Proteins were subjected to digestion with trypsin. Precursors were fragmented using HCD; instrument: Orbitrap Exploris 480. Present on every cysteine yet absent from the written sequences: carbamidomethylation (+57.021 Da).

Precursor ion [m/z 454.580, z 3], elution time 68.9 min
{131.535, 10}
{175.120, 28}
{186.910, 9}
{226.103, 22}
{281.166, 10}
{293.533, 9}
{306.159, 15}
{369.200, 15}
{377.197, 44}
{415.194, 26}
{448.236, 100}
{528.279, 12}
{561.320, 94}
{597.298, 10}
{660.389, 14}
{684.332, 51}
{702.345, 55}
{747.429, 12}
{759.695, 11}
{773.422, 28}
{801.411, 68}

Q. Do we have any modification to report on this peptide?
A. Modifications to report: none.

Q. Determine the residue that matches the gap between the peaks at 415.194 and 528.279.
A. A gap of 113.085 fits leucine or isoleucine (L/I), residue mass 113.084.

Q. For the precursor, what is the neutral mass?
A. 1360.718 Da, obtained as 3 × (m/z − 1.00728).

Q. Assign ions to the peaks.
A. y1 175.120, y2 306.159, y3 377.197, y4 448.236, y5 561.320, y5++ 281.166, y6 660.389, y7 747.429, b3 415.194, b4 528.279, b6 702.345, b7 801.411, b5-H2O 597.298, b6-H2O 684.332, a7 773.422

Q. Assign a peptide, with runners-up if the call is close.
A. REELSSVLAAMR [near certain, 99%]

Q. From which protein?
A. 60S ribosomal protein L36 (RPL36, A0A6J0SP08, Pogona vitticeps), residues 87 to 98.

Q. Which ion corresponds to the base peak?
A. The peak at m/z 448.236 belongs to y4, i.e. the last 4 residues (AAMR), charge 1+.